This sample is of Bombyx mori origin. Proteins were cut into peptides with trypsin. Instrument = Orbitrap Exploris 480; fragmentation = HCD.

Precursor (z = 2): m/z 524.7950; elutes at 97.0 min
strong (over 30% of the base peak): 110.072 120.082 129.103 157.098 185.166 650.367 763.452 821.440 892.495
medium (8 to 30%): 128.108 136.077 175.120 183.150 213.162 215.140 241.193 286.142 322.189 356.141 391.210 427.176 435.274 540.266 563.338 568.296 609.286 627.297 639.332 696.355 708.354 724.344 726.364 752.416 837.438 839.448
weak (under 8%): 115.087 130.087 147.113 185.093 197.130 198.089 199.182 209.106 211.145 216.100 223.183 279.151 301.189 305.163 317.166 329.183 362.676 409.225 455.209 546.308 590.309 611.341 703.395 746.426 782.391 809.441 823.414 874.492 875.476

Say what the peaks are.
[(120.082, "imm. F"), (129.103, "a2"), (157.098, "b2"), (175.120, "y1"), (198.089, "internal SQ-18"), (216.100, "internal SQ"), (286.142, "b3"), (305.163, "y2-17"), (322.189, "y2"), (329.183, "internal LSQ"), (435.274, "y3"), (546.308, "y4-17"), (563.338, "y4"), (650.367, "y5"), (746.426, "y6-17"), (763.452, "y6"), (874.492, "y7-18"), (875.476, "y7-17"), (892.495, "y7")]

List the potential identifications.
* GVELSQLFR - near certain

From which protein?
AP-1 complex subunit gamma (A0A8R2R069), residues 629 to 637 (not unique: other genes encoding it, 5).

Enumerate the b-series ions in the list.
b2 and b3.

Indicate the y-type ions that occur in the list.
y1, y2, y3, y4, y5, y6 and y7.